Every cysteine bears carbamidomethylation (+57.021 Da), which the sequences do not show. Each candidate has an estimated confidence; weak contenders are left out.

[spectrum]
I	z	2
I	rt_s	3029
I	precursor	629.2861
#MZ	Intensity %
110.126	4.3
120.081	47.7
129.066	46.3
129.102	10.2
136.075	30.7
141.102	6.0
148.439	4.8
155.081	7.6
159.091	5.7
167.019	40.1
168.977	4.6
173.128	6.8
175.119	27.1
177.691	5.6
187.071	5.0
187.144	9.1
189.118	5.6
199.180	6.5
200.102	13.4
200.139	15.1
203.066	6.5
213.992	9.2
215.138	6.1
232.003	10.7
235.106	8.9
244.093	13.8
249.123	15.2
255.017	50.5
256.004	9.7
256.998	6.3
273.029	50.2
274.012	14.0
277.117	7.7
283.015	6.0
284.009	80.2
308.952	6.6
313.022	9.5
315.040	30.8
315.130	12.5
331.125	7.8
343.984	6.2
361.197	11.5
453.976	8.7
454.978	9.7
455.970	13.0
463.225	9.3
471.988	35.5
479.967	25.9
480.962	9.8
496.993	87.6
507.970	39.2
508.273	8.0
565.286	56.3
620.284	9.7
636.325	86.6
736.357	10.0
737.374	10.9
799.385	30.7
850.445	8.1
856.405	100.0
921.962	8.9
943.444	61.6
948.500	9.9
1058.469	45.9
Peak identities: 175.119: y1 +R, 361.197: y2 +W, 565.286: y4 +GF, 636.325: y5 +A, 799.385: y6 +Y, 856.405: y7 +G, 943.444: y8 +S, 1058.469: y9 +D, 129.066: b2 +AG, 200.102: b3 +A, 315.130: b4 +D, 620.284: p-H2O++, 187.071: int AD, 203.066: int DS, 235.106: int YA, 244.093: int GAD, 331.125: int GADS, 120.081: immonium F, 136.075: immonium Y, 159.091: immonium W
Rank 1: AGADSGYAGFWR
Posterior probability: 0.99
Alternatives: none
Elemental formula: C57H76N16O17 | Calculated monoisotopic mass: 1256.5574 Da | Mass error: +0.2 ppm | Bond coverage: 9 of 11 | Taxon: Homo sapiens | Measured neutral mass: 1256.558 Da

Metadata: The sample material stems from Homo sapiens. Protease: trypsin. Fragmentation type: HCD.